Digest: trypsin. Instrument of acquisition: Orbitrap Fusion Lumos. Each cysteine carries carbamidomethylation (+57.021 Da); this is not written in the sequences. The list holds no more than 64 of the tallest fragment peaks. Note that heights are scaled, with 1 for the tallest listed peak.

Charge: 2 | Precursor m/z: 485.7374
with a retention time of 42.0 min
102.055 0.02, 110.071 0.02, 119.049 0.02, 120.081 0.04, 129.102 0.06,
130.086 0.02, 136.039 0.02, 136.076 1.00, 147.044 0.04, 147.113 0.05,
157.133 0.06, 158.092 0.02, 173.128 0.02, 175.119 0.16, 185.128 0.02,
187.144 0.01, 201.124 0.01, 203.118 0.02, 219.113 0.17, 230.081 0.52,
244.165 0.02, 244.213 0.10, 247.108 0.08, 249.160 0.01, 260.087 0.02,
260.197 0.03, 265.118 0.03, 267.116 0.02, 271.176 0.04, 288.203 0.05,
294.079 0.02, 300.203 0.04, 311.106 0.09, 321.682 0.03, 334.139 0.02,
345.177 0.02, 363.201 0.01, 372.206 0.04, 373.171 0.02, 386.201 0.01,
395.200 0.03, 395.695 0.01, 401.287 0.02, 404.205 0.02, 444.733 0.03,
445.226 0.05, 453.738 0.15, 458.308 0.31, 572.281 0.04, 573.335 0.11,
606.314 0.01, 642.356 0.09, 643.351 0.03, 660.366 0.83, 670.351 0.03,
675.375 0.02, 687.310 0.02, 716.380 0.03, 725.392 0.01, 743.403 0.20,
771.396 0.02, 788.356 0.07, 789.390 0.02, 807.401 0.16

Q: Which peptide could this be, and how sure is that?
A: YM[Oxidation]SDGLLR
How sure: very high, 99%

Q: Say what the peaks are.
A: 136.076 imm(Y), 158.092 y_1-17, 175.119 y_1, 247.108 b_2-64, 260.087 int(SDG), 271.176 y_2-17, 288.203 y_2, 311.106 b_2, 321.682 y_6-18^2, 334.139 b_3-64, 372.206 y_7-64^2, 373.171 int(SDGL), 395.200 y_7-18^2, 395.695 y_7-17^2, 401.287 y_3, 404.205 y_7^2, 453.738 precursor-64^2, 458.308 y_4, 573.335 y_5, 642.356 y_6-18, 660.366 y_6, 743.403 y_7-64, 789.390 y_7-18, 807.401 y_7

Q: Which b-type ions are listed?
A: b2.

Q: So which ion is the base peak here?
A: The peak at m/z 136.076 comes from imm(Y), that is, the immonium ion of tyrosine.